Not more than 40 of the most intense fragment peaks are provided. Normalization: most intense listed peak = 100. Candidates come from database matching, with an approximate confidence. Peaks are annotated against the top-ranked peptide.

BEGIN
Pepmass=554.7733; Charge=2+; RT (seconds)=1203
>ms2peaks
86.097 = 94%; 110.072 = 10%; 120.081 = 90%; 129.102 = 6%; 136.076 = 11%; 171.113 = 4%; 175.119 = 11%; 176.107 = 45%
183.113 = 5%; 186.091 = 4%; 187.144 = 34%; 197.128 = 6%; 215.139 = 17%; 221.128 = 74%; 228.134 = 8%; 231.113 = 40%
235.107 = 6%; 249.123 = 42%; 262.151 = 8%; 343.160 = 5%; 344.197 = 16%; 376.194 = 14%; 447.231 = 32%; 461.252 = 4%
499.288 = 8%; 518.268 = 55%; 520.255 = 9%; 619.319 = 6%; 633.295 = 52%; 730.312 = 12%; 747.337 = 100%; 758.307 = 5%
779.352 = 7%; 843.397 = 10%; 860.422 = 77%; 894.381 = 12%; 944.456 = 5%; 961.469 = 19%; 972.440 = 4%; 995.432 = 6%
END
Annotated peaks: 175.119 -> y1 +R; 262.151 -> y2 +S; 376.194 -> y3 +N; 447.231 -> y4 +A; 518.268 -> y5 +A; 633.295 -> y6 +D; 747.337 -> y7 +N; 860.422 -> y8 +L; 961.469 -> y9 +T; 249.123 -> b2 +FT; 730.312 -> y7-NH3; 843.397 -> y8-NH3; 231.113 -> b2-H2O; 344.197 -> b3-H2O; 221.128 -> a2; 187.144 -> int TL-CO; 197.128 -> int TL-H2O; 215.139 -> int TL; 228.134 -> int LN; 343.160 -> int LND; 86.097 -> L/I immonium; 120.081 -> F immonium
Call: FTLNDAANSR, high
Chemical formula: C46H73N15O17; Calculated monoisotopic mass: 1107.5309 Da; Intensity explained: 84%; Protein match: Leucine-rich PPR motif-containing protein, mitochondrial (LRPPRC, P42704); Location: 1100-1109; Precursor neutral mass: 1107.532 Da; Residues whose order the peaks leave open: none

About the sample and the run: The origin of the sample is Homo sapiens. The sample: run type: fraction series; strain: Hep3B; material: cells; health: hepatocellular carcinoma; method: Q Exactive, data-dependent LC-MS/MS; fraction: fraction 3. How were the ions fragmented? By HCD.